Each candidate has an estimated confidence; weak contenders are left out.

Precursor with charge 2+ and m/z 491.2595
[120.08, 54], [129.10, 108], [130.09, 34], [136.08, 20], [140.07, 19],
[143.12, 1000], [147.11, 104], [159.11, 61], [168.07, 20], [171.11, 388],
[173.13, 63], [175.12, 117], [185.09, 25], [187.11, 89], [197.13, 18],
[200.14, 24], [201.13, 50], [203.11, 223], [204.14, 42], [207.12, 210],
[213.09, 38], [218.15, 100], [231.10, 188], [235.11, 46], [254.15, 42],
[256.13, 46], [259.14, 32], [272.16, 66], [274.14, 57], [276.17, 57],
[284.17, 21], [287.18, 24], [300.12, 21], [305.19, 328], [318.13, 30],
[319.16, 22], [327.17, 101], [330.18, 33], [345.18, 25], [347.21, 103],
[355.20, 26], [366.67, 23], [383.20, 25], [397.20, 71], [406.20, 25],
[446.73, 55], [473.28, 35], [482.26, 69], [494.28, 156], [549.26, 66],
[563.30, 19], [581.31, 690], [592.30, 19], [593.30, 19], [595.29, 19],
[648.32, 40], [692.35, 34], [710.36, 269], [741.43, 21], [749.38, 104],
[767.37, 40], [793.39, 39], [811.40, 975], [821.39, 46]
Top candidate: AVTESFATR [near certain]
Modifications: none
Formula: C42H68N12O15
Precursor error: +11.9 ppm
Share of listed intensity explained: 75%
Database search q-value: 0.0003
Matched peaks: 120.08 imm(F), 143.12 a2+, 171.11 b2+, 173.13 int(VT-CO), 175.12 y1+, 201.13 int(VT), 203.11 int(TE-CO), 207.12 int(SF-CO), 213.09 int(TE-H2O), 231.10 int(TE), 235.11 int(SF), 254.15 b3-H2O+, 259.14 y2-NH3+, 272.16 b3+, 276.17 y2+, 300.12 int(TES-H2O), 318.13 int(TES), 330.18 y3-NH3+, 347.21 y3+, 383.20 b4-H2O+, 397.20 y7-H2O++, 406.20 y7++, 446.73 y8-H2O++, 482.26 precursor-H2O++, 494.28 y4+, 563.30 y5-H2O+, 581.31 y5+, 692.35 y6-H2O+, 710.36 y6+, 793.39 y7-H2O+, 811.40 y7+

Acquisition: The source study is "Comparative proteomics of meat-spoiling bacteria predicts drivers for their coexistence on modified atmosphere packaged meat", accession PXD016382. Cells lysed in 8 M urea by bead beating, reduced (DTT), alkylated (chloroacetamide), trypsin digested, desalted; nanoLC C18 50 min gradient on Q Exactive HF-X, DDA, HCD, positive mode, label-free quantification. Sample conditions: material: bacterial cells; medium: meat simulation medium; time: exponential growth phase. The protease used was trypsin. The instrument was Q Exactive HF-X, and the fragmentation method was HCD.